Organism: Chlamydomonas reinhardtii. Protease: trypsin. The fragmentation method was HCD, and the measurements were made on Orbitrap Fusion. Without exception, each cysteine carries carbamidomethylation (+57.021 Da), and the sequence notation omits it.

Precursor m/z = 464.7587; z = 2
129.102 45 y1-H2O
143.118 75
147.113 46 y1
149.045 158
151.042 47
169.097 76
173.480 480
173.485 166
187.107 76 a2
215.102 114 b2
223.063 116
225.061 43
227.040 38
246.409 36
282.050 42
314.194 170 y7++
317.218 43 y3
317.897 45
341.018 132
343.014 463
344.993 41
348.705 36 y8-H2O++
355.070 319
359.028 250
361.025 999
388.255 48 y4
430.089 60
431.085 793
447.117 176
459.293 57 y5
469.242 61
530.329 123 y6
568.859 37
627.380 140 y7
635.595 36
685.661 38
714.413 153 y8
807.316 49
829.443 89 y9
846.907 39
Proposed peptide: VDSPAAAAVK, probability 0.99
Modifications: none; Chemical formula: C40H69N11O14; Precursor error: +0.3 ppm; Cleavages seen: 8 of 9; Protein match: Plant heme peroxidase family profile domain-containing protein (CHLRE_05g233900v5, A8JG56); Protein positions: 220-229; Organism: Chlamydomonas reinhardtii; Measured neutral mass: 927.503 Da; Order not shown by the fragments: A8-V9